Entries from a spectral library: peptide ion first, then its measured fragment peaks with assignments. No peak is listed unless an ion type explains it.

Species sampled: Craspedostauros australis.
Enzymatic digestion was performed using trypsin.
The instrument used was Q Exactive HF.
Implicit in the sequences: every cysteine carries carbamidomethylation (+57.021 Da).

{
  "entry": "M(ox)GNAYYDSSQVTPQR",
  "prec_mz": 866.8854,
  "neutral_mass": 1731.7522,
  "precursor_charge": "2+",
  "peak_list": [[1343.615, 0.501, "y11"], [1180.553, 1.000, "y10"], [1017.491, 0.739, "y9"], [902.461, 0.334, "y8"], [815.431, 0.252, "y7"], [501.274, 0.408, "y4"], [400.228, 0.880, "y3"], [390.143, 0.599, "b4"], [319.106, 0.383, "b3"], [205.064, 0.539, "b2"], [158.090, 0.213, "y1-NH3"], [136.075, 0.254, "Y immonium"]]
}
P(correct): 0.99

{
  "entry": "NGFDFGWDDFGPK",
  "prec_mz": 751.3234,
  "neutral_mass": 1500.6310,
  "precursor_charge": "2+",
  "peak_list": [[1183.496, 0.447, "y10"], [1068.476, 0.349, "y9"], [921.405, 0.579, "y8"], [678.305, 0.189, "y6"], [319.139, 0.395, "b3"], [302.113, 0.141, "b3-NH3"], [244.165, 0.145, "y2"], [205.098, 0.138, "GF internal"], [172.071, 0.265, "b2"], [147.113, 0.118, "y1"], [144.077, 0.152, "a2"], [129.102, 0.346, "y1-H2O"], [120.081, 1.000, "F immonium"]]
}
P(correct): 0.99

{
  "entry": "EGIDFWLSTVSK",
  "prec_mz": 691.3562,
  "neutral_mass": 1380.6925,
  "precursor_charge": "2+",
  "peak_list": [[1195.649, 0.268, "y10"], [1082.545, 0.807, "y9"], [967.516, 0.482, "y8"], [820.451, 1.000, "y7"], [634.380, 0.899, "y6"], [544.243, 0.302, "b5-H2O"], [521.290, 0.820, "y5"], [484.273, 0.215, "y8(2+)"], [434.266, 0.322, "y4"], [397.171, 0.735, "b4-H2O"], [282.144, 0.278, "b3-H2O"], [234.145, 0.389, "y2"], [187.071, 0.461, "b2"], [147.112, 0.247, "y1"], [129.102, 0.380, "y1-H2O"], [120.081, 0.863, "F immonium"], [102.055, 0.215, "a1"]]
}
P(correct): 0.99

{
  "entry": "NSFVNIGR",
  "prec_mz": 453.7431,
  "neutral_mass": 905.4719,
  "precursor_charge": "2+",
  "peak_list": [[792.433, 0.093, "y7"], [705.402, 0.539, "y6"], [558.335, 1.000, "y5"], [459.267, 0.875, "y4"], [442.240, 0.078, "y4-NH3"], [361.187, 0.054, "FVN internal"], [349.149, 0.195, "b3"], [345.225, 0.156, "y3"], [332.125, 0.111, "b3-NH3"], [331.139, 0.167, "b3-H2O"], [235.108, 0.079, "SF internal"], [232.140, 0.232, "y2"], [228.134, 0.044, "NI internal"], [214.119, 0.073, "VN internal"], [207.112, 0.184, "SF-CO internal"], [202.082, 0.456, "b2"], [200.139, 0.040, "NI-CO internal"], [184.072, 0.081, "b2-H2O"], [175.119, 0.244, "y1"], [174.087, 0.521, "a2"], [158.092, 0.041, "y1-NH3"], [120.081, 0.783, "F immonium"], [112.087, 0.050, "R-NH3 immonium"], [87.056, 0.298, "a1"], [86.097, 0.753, "L/I immonium"], [72.081, 0.377, "V immonium"]]
}
P(correct): 0.99

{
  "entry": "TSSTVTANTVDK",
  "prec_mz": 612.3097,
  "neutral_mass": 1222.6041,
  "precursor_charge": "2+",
  "peak_list": [[1035.530, 0.342, "y10"], [1017.516, 0.031, "y10-H2O"], [948.499, 0.223, "y9"], [847.449, 0.359, "y8"], [748.382, 1.000, "y7"], [731.354, 0.029, "y7-NH3"], [730.370, 0.041, "y7-H2O"], [647.334, 0.274, "y6"], [576.295, 0.150, "y5"], [559.270, 0.040, "b6-H2O"], [509.759, 0.032, "y10-NH3(2+)"], [509.264, 0.063, "y10-H2O(2+)"], [476.233, 0.030, "b5"], [465.748, 0.067, "y9-H2O(2+)"], [462.257, 0.063, "y4"], [458.224, 0.091, "b5-H2O"], [448.238, 0.033, "a5"], [424.224, 0.034, "y8(2+)"], [388.182, 0.040, "TANT internal"], [377.166, 0.050, "b4"], [361.208, 0.068, "y3"], [359.155, 0.237, "b4-H2O"], [287.135, 0.025, "TAN internal"], [276.120, 0.041, "b3"], [262.139, 0.125, "y2"], [258.108, 0.221, "b3-H2O"], [201.123, 0.087, "TV internal"], [189.087, 0.491, "b2"], [173.128, 0.061, "TV-CO internal"], [171.076, 0.215, "b2-H2O"], [161.092, 0.549, "a2"], [147.113, 0.049, "y1"], [129.102, 0.042, "y1-H2O"]]
}
P(correct): 0.99

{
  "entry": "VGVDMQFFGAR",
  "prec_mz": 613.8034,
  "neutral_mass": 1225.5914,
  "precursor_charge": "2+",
  "peak_list": [[971.441, 0.795, "y8"], [856.415, 0.343, "y7"], [725.370, 0.405, "y6"], [597.314, 0.523, "y5"], [450.246, 0.239, "y4"], [371.194, 0.218, "b4"], [303.178, 0.292, "y3"], [175.119, 0.430, "y1"], [157.097, 0.364, "b2"], [129.103, 1.000, "a2"], [120.081, 0.828, "F immonium"], [101.071, 0.240, "Q immonium"]]
}
P(correct): 0.99